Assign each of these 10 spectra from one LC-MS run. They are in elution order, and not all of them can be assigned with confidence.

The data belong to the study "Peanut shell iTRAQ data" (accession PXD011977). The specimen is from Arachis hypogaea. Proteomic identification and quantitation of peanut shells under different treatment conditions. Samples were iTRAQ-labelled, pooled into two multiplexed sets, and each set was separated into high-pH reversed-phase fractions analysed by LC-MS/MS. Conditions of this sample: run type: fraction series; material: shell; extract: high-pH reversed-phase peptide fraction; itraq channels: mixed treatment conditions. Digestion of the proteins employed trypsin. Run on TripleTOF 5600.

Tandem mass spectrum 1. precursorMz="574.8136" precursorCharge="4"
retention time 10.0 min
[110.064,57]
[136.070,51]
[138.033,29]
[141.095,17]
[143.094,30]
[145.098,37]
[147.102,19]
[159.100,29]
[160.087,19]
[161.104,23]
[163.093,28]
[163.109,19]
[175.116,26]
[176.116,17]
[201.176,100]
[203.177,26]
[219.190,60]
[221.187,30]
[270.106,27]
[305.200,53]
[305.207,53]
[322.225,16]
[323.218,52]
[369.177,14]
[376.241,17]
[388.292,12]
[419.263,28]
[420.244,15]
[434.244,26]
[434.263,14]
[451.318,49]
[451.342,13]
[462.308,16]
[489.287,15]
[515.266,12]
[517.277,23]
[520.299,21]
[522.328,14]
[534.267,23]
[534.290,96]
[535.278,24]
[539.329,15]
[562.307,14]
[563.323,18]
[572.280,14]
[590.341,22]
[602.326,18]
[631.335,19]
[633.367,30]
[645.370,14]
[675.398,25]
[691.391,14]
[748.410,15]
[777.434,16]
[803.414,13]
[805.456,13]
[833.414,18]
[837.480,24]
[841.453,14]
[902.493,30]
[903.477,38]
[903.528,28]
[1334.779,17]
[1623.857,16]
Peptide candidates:
#1 [iTRAQ8plex]-NDPNSEK[iTRAQ8plex]PGDVYVPR at M+1 (speculative, 25%)
#2 [iTRAQ8plex]-NDPN[Deamidated]SEK[iTRAQ8plex]PGDVYVPR (speculative, 10%)
#3 anything else (fair, 65%)
The extra dalton could be deamidation or an isotope peak.
Fragment matches (best match):
[110.064,57] "none"
[136.070,51] "none"
[138.033,29] "none"
[141.095,17] "none"
[143.094,30] "none"
[145.098,37] "none"
[147.102,19] "none"
[159.100,29] "none"
[160.087,19] "none"
[161.104,23] "none"
[163.093,28] "none"
[163.109,19] "none"
[175.116,26] "y1"
[176.116,17] "none"
[201.176,100] "none"
[203.177,26] "none"
[219.190,60] "none"
[221.187,30] "none"
[270.106,27] "none"
[305.200,53] "none"
[305.207,53] "none"
[322.225,16] "none"
[323.218,52] "none"
[369.177,14] "none"
[376.241,17] "none"
[388.292,12] "none"
[419.263,28] "b1"
[420.244,15] "none"
[434.244,26] "none"
[434.263,14] "none"
[451.318,49] "none"
[451.342,13] "none"
[462.308,16] "none"
[489.287,15] "none"
[515.266,12] "none"
[517.277,23] "y4-NH3"
[520.299,21] "none"
[522.328,14] "none"
[534.267,23] "none"
[534.290,96] "b2"
[535.278,24] "none"
[539.329,15] "none"
[562.307,14] "none"
[563.323,18] "none"
[572.280,14] "none"
[590.341,22] "none"
[602.326,18] "none"
[631.335,19] "b3"
[633.367,30] "y5"
[645.370,14] "none"
[675.398,25] "none"
[691.391,14] "none"
[748.410,15] "y6"
[777.434,16] "none"
[803.414,13] "none"
[805.456,13] "none"
[833.414,18] "none"
[837.480,24] "none"
[841.453,14] "none"
[902.493,30] "none"
[903.477,38] "none"
[903.528,28] "none"
[1334.779,17] "y9"
[1623.857,16] "none"

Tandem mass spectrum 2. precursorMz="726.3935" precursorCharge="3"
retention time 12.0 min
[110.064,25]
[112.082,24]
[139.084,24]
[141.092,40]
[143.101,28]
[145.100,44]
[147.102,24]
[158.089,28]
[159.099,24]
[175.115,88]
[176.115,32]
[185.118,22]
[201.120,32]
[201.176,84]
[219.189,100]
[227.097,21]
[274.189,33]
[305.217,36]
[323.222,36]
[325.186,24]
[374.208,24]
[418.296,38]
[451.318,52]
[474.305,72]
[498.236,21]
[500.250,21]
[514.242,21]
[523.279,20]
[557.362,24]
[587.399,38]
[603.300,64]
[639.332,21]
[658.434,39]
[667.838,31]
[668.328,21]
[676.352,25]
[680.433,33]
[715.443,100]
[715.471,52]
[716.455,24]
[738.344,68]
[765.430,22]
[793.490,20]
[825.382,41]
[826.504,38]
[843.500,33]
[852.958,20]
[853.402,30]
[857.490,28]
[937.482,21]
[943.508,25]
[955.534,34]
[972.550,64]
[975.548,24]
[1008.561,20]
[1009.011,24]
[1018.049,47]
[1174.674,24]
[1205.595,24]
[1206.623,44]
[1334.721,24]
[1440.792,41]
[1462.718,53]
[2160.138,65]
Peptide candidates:
#1 [iTRAQ8plex]-LRGENESDEQGAIVTVR (good, 90%)
Explained intensity: 27%
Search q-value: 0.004
Peptide ends: one end was not made by the enzyme
Residues the ladder does not order: R2-D8, A12-I13, V14-T15, V16-R17
Fragment matches:
[110.064,25] "none"
[112.082,24] "none"
[139.084,24] "none"
[141.092,40] "none"
[143.101,28] "none"
[145.100,44] "none"
[147.102,24] "none"
[158.089,28] "none"
[159.099,24] "none"
[175.115,88] "none"
[176.115,32] "none"
[185.118,22] "none"
[201.120,32] "none"
[201.176,84] "none"
[219.189,100] "none"
[227.097,21] "none"
[274.189,33] "y2"
[305.217,36] "none"
[323.222,36] "none"
[325.186,24] "none"
[374.208,24] "none"
[418.296,38] "b1"
[451.318,52] "none"
[474.305,72] "y4"
[498.236,21] "none"
[500.250,21] "none"
[514.242,21] "none"
[523.279,20] "none"
[557.362,24] "b2-NH3"
[587.399,38] "none"
[603.300,64] "b8^2+"
[639.332,21] "none"
[658.434,39] "y6"
[667.838,31] "b9^2+"
[668.328,21] "none"
[676.352,25] "none"
[680.433,33] "none"
[715.443,100] "y7"
[715.471,52] "none"
[716.455,24] "none"
[738.344,68] "none"
[765.430,22] "none"
[793.490,20] "none"
[825.382,41] "none"
[826.504,38] "none"
[843.500,33] "y8"
[852.958,20] "none"
[853.402,30] "none"
[857.490,28] "b5-NH3"
[937.482,21] "none"
[943.508,25] "none"
[955.534,34] "y9-NH3"
[972.550,64] "y9"
[975.548,24] "none"
[1008.561,20] "none"
[1009.011,24] "none"
[1018.049,47] "none"
[1174.674,24] "none"
[1205.595,24] "b8"
[1206.623,44] "none"
[1334.721,24] "none"
[1440.792,41] "none"
[1462.718,53] "b10"
[2160.138,65] "none"

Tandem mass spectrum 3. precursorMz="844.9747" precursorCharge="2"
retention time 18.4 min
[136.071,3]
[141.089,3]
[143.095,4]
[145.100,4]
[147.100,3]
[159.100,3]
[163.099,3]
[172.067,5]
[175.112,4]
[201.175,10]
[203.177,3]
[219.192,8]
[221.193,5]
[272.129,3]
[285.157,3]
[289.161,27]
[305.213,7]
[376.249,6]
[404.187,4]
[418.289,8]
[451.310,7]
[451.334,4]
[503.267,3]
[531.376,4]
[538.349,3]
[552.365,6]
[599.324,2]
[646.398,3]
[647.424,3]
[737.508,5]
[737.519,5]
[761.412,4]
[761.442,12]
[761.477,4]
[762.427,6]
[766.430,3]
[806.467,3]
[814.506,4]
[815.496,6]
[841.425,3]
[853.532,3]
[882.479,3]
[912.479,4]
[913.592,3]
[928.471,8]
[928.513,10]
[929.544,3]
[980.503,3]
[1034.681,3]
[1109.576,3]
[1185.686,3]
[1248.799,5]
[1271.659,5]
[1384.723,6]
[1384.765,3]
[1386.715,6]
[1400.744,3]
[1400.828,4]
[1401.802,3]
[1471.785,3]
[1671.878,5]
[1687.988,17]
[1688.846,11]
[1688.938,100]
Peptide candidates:
#1 [iTRAQ8plex]-LIDDPQTVVN[Deamidated]NR (firm, 99%)
Explained intensity: 18%
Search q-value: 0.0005
Residues the ladder does not order: P5-V8, N11-R12
Fragment matches:
[136.071,3] "none"
[141.089,3] "none"
[143.095,4] "none"
[145.100,4] "none"
[147.100,3] "none"
[159.100,3] "none"
[163.099,3] "none"
[172.067,5] "none"
[175.112,4] "none"
[201.175,10] "none"
[203.177,3] "none"
[219.192,8] "none"
[221.193,5] "none"
[272.129,3] "y2-NH3"
[285.157,3] "none"
[289.161,27] "y2"
[305.213,7] "none"
[376.249,6] "none"
[404.187,4] "y3"
[418.289,8] "b1"
[451.310,7] "none"
[451.334,4] "none"
[503.267,3] "y4"
[531.376,4] "b2"
[538.349,3] "none"
[552.365,6] "none"
[599.324,2] "none"
[646.398,3] "b3"
[647.424,3] "none"
[737.508,5] "none"
[737.519,5] "none"
[761.412,4] "none"
[761.442,12] "b4"
[761.477,4] "none"
[762.427,6] "none"
[766.430,3] "none"
[806.467,3] "none"
[814.506,4] "none"
[815.496,6] "none"
[841.425,3] "none"
[853.532,3] "none"
[882.479,3] "none"
[912.479,4] "none"
[913.592,3] "none"
[928.471,8] "y8"
[928.513,10] "none"
[929.544,3] "none"
[980.503,3] "none"
[1034.681,3] "none"
[1109.576,3] "none"
[1185.686,3] "none"
[1248.799,5] "none"
[1271.659,5] "none"
[1384.723,6] "none"
[1384.765,3] "none"
[1386.715,6] "none"
[1400.744,3] "b10"
[1400.828,4] "none"
[1401.802,3] "none"
[1471.785,3] "none"
[1671.878,5] "none"
[1687.988,17] "none"
[1688.846,11] "none"
[1688.938,100] "none"

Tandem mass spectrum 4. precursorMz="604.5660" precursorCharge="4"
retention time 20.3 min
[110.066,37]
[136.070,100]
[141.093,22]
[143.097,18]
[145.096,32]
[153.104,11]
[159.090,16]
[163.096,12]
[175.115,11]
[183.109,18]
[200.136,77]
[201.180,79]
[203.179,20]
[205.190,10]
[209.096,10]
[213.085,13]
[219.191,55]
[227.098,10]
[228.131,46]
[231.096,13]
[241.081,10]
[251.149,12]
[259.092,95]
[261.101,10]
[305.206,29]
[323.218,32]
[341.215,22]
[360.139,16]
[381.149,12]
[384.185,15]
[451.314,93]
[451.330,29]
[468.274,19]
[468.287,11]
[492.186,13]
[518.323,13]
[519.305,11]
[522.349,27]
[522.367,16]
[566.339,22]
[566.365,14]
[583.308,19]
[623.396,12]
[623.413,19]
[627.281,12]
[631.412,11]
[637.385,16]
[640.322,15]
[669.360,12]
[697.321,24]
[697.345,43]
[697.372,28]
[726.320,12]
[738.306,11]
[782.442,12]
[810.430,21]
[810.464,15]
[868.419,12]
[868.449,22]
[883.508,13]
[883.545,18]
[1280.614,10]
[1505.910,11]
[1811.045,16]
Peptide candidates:
#1 [iTRAQ8plex]-YN[Deamidated]GGLETEEAYPYTAK[iTRAQ8plex] (firm, 99%)
Explained intensity: 18%
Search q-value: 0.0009
Protein match: Cysteine proteinase (Ahy_A01g001703, A0A445EPK8)
Residues the ladder does not order: E6-Y11, P12-Y13
Fragment matches:
[110.066,37] "none"
[136.070,100] "none"
[141.093,22] "none"
[143.097,18] "none"
[145.096,32] "none"
[153.104,11] "none"
[159.090,16] "none"
[163.096,12] "none"
[175.115,11] "none"
[183.109,18] "none"
[200.136,77] "none"
[201.180,79] "none"
[203.179,20] "none"
[205.190,10] "none"
[209.096,10] "none"
[213.085,13] "none"
[219.191,55] "none"
[227.098,10] "none"
[228.131,46] "none"
[231.096,13] "none"
[241.081,10] "none"
[251.149,12] "none"
[259.092,95] "none"
[261.101,10] "none"
[305.206,29] "none"
[323.218,32] "none"
[341.215,22] "none"
[360.139,16] "none"
[381.149,12] "none"
[384.185,15] "none"
[451.314,93] "y1"
[451.330,29] "none"
[468.274,19] "b1"
[468.287,11] "none"
[492.186,13] "none"
[518.323,13] "none"
[519.305,11] "none"
[522.349,27] "y2"
[522.367,16] "none"
[566.339,22] "none"
[566.365,14] "none"
[583.308,19] "b2"
[623.396,12] "y3"
[623.413,19] "none"
[627.281,12] "none"
[631.412,11] "none"
[637.385,16] "none"
[640.322,15] "b3"
[669.360,12] "none"
[697.321,24] "none"
[697.345,43] "b4"
[697.372,28] "none"
[726.320,12] "none"
[738.306,11] "none"
[782.442,12] "none"
[810.430,21] "b5"
[810.464,15] "none"
[868.419,12] "none"
[868.449,22] "none"
[883.508,13] "y5"
[883.545,18] "none"
[1280.614,10] "b9-H2O"
[1505.910,11] "none"
[1811.045,16] "none"

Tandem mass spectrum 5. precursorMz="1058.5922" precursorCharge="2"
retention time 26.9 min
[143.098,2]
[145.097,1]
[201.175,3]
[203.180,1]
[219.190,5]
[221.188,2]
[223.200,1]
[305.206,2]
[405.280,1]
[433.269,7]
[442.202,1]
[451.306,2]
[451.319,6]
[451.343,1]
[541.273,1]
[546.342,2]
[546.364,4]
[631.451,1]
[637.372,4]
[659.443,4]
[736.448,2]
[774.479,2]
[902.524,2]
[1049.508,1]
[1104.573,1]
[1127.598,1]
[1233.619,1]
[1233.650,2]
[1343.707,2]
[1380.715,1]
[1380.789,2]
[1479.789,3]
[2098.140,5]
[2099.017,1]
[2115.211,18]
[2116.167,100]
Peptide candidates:
#1 [iTRAQ8plex]-QLLNESN[Deamidated]EFVADK[iTRAQ8plex] (good, 95%)
Explained intensity: 19%
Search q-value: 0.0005
Residues the ladder does not order: N4-E5, A11-D12
Fragment matches:
[143.098,2] "none"
[145.097,1] "none"
[201.175,3] "none"
[203.180,1] "none"
[219.190,5] "none"
[221.188,2] "none"
[223.200,1] "none"
[305.206,2] "none"
[405.280,1] "a1"
[433.269,7] "b1"
[442.202,1] "none"
[451.306,2] "none"
[451.319,6] "y1"
[451.343,1] "none"
[541.273,1] "none"
[546.342,2] "none"
[546.364,4] "b2"
[631.451,1] "a3"
[637.372,4] "y3"
[659.443,4] "b3"
[736.448,2] "y4"
[774.479,2] "none"
[902.524,2] "b5"
[1049.508,1] "none"
[1104.573,1] "b7"
[1127.598,1] "y7"
[1233.619,1] "b8"
[1233.650,2] "none"
[1343.707,2] "none"
[1380.715,1] "b9"
[1380.789,2] "none"
[1479.789,3] "b10"
[2098.140,5] "none"
[2099.017,1] "none"
[2115.211,18] "none"
[2116.167,100] "none"

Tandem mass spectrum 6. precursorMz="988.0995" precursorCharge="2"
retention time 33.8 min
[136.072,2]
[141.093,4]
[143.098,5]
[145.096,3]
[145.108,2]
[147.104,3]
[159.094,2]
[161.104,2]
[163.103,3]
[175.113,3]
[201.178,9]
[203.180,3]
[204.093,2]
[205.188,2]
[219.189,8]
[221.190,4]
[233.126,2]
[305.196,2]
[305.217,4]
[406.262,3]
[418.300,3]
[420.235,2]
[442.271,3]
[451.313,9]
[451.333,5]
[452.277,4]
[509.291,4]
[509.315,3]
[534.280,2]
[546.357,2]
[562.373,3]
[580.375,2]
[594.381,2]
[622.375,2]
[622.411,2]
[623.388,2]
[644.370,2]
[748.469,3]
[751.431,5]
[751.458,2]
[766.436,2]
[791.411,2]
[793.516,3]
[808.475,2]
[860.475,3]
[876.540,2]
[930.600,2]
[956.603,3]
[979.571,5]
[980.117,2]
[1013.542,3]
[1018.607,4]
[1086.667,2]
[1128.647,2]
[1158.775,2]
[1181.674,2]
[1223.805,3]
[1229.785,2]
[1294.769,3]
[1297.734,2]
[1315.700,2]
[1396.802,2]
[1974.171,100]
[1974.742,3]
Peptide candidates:
#1 [iTRAQ8plex]-FGIEGPIYLTQK[iTRAQ8plex] at M+1 (tentative, 45%)
#2 anything else (tentative, 55%)
Fragment matches:
[136.072,2] "none"
[141.093,4] "none"
[143.098,5] "none"
[145.096,3] "none"
[145.108,2] "none"
[147.104,3] "none"
[159.094,2] "none"
[161.104,2] "none"
[163.103,3] "none"
[175.113,3] "none"
[201.178,9] "none"
[203.180,3] "none"
[204.093,2] "none"
[205.188,2] "none"
[219.189,8] "none"
[221.190,4] "none"
[233.126,2] "none"
[305.196,2] "none"
[305.217,4] "none"
[406.262,3] "none"
[418.300,3] "none"
[420.235,2] "none"
[442.271,3] "none"
[451.313,9] "y1"
[451.333,5] "none"
[452.277,4] "b1"
[509.291,4] "none"
[509.315,3] "none"
[534.280,2] "none"
[546.357,2] "none"
[562.373,3] "none"
[580.375,2] "none"
[594.381,2] "a3"
[622.375,2] "b3"
[622.411,2] "none"
[623.388,2] "none"
[644.370,2] "none"
[748.469,3] "none"
[751.431,5] "b4"
[751.458,2] "none"
[766.436,2] "none"
[791.411,2] "none"
[793.516,3] "y4"
[808.475,2] "none"
[860.475,3] "none"
[876.540,2] "none"
[930.600,2] "none"
[956.603,3] "none"
[979.571,5] "none"
[980.117,2] "none"
[1013.542,3] "none"
[1018.607,4] "b7"
[1086.667,2] "none"
[1128.647,2] "none"
[1158.775,2] "none"
[1181.674,2] "b8"
[1223.805,3] "none"
[1229.785,2] "none"
[1294.769,3] "none"
[1297.734,2] "none"
[1315.700,2] "none"
[1396.802,2] "none"
[1974.171,100] "none"
[1974.742,3] "none"

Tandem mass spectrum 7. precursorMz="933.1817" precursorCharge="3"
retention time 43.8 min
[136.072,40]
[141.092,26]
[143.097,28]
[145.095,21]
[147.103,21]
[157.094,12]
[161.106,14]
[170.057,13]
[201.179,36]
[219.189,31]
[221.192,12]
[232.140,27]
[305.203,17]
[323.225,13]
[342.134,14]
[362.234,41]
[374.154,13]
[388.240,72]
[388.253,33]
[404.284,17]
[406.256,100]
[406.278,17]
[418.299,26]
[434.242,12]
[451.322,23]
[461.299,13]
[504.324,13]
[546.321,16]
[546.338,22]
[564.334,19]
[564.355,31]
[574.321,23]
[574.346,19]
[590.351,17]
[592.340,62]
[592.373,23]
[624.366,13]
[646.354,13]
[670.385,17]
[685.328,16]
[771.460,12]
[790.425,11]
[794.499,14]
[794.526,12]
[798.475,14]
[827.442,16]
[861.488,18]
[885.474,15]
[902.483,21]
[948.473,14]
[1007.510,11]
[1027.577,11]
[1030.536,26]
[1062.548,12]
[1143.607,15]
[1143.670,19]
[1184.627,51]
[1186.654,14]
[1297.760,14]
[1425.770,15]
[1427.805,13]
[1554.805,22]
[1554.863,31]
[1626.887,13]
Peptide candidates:
#1 [iTRAQ8plex]-IHDQSLADLQEVLQQQTEAIGR at M+1 (firm, 99%)
Explained intensity: 20%
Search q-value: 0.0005
Residues the ladder does not order: H2-D3, Q4-S5, L6-D8, L9-Q10, T17-I20, G21-R22
Fragment matches:
[136.072,40] "none"
[141.092,26] "none"
[143.097,28] "none"
[145.095,21] "none"
[147.103,21] "none"
[157.094,12] "none"
[161.106,14] "none"
[170.057,13] "none"
[201.179,36] "none"
[219.189,31] "none"
[221.192,12] "none"
[232.140,27] "y2"
[305.203,17] "none"
[323.225,13] "none"
[342.134,14] "none"
[362.234,41] "none"
[374.154,13] "none"
[388.240,72] "none"
[388.253,33] "none"
[404.284,17] "none"
[406.256,100] "none"
[406.278,17] "none"
[418.299,26] "b1"
[434.242,12] "b5-H2O^2+"
[451.322,23] "none"
[461.299,13] "none"
[504.324,13] "none"
[546.321,16] "none"
[546.338,22] "none"
[564.334,19] "none"
[564.355,31] "none"
[574.321,23] "none"
[574.346,19] "none"
[590.351,17] "none"
[592.340,62] "none"
[592.373,23] "none"
[624.366,13] "none"
[646.354,13] "y6"
[670.385,17] "b3"
[685.328,16] "none"
[771.460,12] "none"
[790.425,11] "none"
[794.499,14] "none"
[794.526,12] "none"
[798.475,14] "none"
[827.442,16] "b12^2+"
[861.488,18] "none"
[885.474,15] "b5"
[902.483,21] "y8"
[948.473,14] "none"
[1007.510,11] "none"
[1027.577,11] "none"
[1030.536,26] "y9"
[1062.548,12] "none"
[1143.607,15] "y10"
[1143.670,19] "none"
[1184.627,51] "b8"
[1186.654,14] "none"
[1297.760,14] "none"
[1425.770,15] "b10"
[1427.805,13] "none"
[1554.805,22] "b11"
[1554.863,31] "none"
[1626.887,13] "none"

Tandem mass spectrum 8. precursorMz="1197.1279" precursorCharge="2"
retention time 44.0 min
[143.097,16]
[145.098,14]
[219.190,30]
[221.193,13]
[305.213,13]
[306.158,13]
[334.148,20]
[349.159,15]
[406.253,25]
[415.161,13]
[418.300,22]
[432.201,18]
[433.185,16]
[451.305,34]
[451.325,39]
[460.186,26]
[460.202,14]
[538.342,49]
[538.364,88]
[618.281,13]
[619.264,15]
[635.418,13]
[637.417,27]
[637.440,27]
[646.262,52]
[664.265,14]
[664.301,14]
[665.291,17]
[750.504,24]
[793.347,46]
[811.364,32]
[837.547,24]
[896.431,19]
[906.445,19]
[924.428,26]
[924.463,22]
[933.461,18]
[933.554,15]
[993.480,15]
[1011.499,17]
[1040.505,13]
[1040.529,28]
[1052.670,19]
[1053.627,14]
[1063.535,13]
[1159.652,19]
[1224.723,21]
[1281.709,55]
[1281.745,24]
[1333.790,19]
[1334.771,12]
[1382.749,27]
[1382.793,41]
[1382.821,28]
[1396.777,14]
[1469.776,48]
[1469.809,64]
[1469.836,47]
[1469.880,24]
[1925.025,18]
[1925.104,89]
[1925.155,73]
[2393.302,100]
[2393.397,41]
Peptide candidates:
#1 EGSGFWFLSTGGDSQSLVSK[iTRAQ8plex] (good, 90%)
Explained intensity: 25%
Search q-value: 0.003
Residues the ladder does not order: E1-W6, F7-L8, G11-Q15
Fragment matches:
[143.097,16] "none"
[145.098,14] "none"
[219.190,30] "none"
[221.193,13] "none"
[305.213,13] "tag ion"
[306.158,13] "none"
[334.148,20] "none"
[349.159,15] "none"
[406.253,25] "none"
[415.161,13] "none"
[418.300,22] "none"
[432.201,18] "none"
[433.185,16] "none"
[451.305,34] "none"
[451.325,39] "y1"
[460.186,26] "b5-H2O"
[460.202,14] "none"
[538.342,49] "y2"
[538.364,88] "none"
[618.281,13] "none"
[619.264,15] "none"
[635.418,13] "none"
[637.417,27] "y3"
[637.440,27] "none"
[646.262,52] "b6-H2O"
[664.265,14] "b6"
[664.301,14] "none"
[665.291,17] "none"
[750.504,24] "y4"
[793.347,46] "none"
[811.364,32] "none"
[837.547,24] "y5"
[896.431,19] "a8"
[906.445,19] "none"
[924.428,26] "b8"
[924.463,22] "none"
[933.461,18] "none"
[933.554,15] "none"
[993.480,15] "none"
[1011.499,17] "none"
[1040.505,13] "none"
[1040.529,28] "none"
[1052.670,19] "none"
[1053.627,14] "none"
[1063.535,13] "none"
[1159.652,19] "none"
[1224.723,21] "none"
[1281.709,55] "y10"
[1281.745,24] "none"
[1333.790,19] "none"
[1334.771,12] "none"
[1382.749,27] "y11"
[1382.793,41] "none"
[1382.821,28] "none"
[1396.777,14] "none"
[1469.776,48] "y12"
[1469.809,64] "none"
[1469.836,47] "none"
[1469.880,24] "none"
[1925.025,18] "none"
[1925.104,89] "none"
[1925.155,73] "none"
[2393.302,100] "none"
[2393.397,41] "none"

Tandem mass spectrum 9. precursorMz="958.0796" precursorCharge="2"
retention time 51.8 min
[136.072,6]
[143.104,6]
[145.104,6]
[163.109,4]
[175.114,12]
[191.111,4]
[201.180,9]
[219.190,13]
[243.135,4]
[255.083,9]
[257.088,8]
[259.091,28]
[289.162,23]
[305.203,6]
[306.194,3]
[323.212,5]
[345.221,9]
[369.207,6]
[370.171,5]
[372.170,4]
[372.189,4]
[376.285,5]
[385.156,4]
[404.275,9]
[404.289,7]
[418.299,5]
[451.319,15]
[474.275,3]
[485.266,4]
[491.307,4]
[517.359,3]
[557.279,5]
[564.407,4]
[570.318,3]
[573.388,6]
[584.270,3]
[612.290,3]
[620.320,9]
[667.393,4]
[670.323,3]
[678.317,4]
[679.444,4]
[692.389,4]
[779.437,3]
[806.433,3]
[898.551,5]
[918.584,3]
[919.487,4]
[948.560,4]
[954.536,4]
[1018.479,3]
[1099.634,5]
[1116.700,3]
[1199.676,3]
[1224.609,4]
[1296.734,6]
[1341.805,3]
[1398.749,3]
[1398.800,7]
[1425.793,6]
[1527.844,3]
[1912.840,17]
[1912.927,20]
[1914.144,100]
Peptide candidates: unidentified

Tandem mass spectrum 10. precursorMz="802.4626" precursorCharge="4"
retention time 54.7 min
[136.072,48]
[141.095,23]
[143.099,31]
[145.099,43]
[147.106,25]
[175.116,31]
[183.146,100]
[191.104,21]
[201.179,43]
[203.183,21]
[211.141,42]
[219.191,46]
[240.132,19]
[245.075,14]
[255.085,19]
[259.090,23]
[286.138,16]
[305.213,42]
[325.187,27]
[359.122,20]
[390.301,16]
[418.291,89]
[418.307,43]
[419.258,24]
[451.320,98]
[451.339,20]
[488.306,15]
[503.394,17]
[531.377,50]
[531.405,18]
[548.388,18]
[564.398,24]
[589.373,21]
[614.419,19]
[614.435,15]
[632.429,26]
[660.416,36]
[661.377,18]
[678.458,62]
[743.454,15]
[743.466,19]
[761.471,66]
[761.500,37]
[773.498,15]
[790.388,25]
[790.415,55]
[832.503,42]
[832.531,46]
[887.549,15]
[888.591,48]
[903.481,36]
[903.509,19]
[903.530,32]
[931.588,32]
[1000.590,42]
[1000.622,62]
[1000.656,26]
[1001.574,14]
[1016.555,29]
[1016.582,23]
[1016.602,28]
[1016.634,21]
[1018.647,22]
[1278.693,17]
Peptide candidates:
#1 [iTRAQ8plex]-LLTEAVSIPIIGDADN[Deamidated]GYGNPINLK[iTRAQ8plex] (tentative, 50%)
#2 [iTRAQ8plex]-LLTEAVSIPIIGDADNGYGNPINLK[iTRAQ8plex] at M+1 (speculative, 25%)
#3 [iTRAQ8plex]-LLTEAVSIPIIGDADNGYGN[Deamidated]PINLK[iTRAQ8plex] (speculative, 10%)
The extra dalton could be deamidation or an isotope peak.
Protein match: Uncharacterized protein (Ahy_A04g017068, A0A445D9V5)
Fragment matches (best match):
[136.072,48] "none"
[141.095,23] "none"
[143.099,31] "none"
[145.099,43] "none"
[147.106,25] "none"
[175.116,31] "none"
[183.146,100] "none"
[191.104,21] "none"
[201.179,43] "none"
[203.183,21] "none"
[211.141,42] "none"
[219.191,46] "none"
[240.132,19] "none"
[245.075,14] "none"
[255.085,19] "none"
[259.090,23] "none"
[286.138,16] "int(IGD)"
[305.213,42] "tag ion"
[325.187,27] "int(NPI)"
[359.122,20] "int(GDAD)"
[390.301,16] "a1"
[418.291,89] "b1"
[418.307,43] "none"
[419.258,24] "none"
[451.320,98] "y1"
[451.339,20] "none"
[488.306,15] "none"
[503.394,17] "a2"
[531.377,50] "b2"
[531.405,18] "none"
[548.388,18] "none"
[564.398,24] "y2"
[589.373,21] "none"
[614.419,19] "b3-H2O"
[614.435,15] "none"
[632.429,26] "b3"
[660.416,36] "none"
[661.377,18] "none"
[678.458,62] "y3"
[743.454,15] "none"
[743.466,19] "b4-H2O"
[761.471,66] "b4"
[761.500,37] "none"
[773.498,15] "none"
[790.388,25] "none"
[790.415,55] "none"
[832.503,42] "b5"
[832.531,46] "none"
[887.549,15] "none"
[888.591,48] "y5"
[903.481,36] "none"
[903.509,19] "none"
[903.530,32] "none"
[931.588,32] "b6"
[1000.590,42] "b7-H2O"
[1000.622,62] "none"
[1000.656,26] "none"
[1001.574,14] "none"
[1016.555,29] "none"
[1016.582,23] "none"
[1016.602,28] "none"
[1016.634,21] "none"
[1018.647,22] "none"
[1278.693,17] "none"